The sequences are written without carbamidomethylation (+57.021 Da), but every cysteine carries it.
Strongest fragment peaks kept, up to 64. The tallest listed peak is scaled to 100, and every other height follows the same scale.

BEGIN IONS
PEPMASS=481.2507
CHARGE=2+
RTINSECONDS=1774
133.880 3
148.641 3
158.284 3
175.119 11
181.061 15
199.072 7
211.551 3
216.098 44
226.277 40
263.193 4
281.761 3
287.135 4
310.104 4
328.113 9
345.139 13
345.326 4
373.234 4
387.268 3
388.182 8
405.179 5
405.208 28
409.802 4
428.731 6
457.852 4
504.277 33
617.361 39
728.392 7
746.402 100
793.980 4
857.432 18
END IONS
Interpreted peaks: y1 at 175.12, b2-NH3 at 199.07, b2 at 216.10, y2-NH3 at 287.14, b3-NH3 at 328.11, b3 at 345.14, y3-NH3 at 388.18, y3 at 405.21, y7-H2O 2+ at 428.73, y4 at 504.28, y5 at 617.36, y6-H2O at 728.39, y6 at 746.40, y7-NH3 at 857.43
Hits:
1) SQELVTER 0.99
Modified residues: none | Formula: C39H68N12O16 | Monoisotopic mass: 960.4876 Da | Mass error: -0.8 ppm | Explained intensity: 76% | Backbone bonds with an ion: 5 of 7 | Taxon: Chlamydomonas reinhardtii | Stretches of unproven order: S1-Q2, T6-E7

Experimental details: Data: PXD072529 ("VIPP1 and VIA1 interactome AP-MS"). Species listed for the study: Synechocystis sp. PCC 6803 and Chlamydomonas reinhardtii. Recorded for this sample: extract: co-immunoprecipitation eluate, in-gel trypsin digest. The peptides come from proteins digested with trypsin. Tandem mass spectra were obtained by HCD.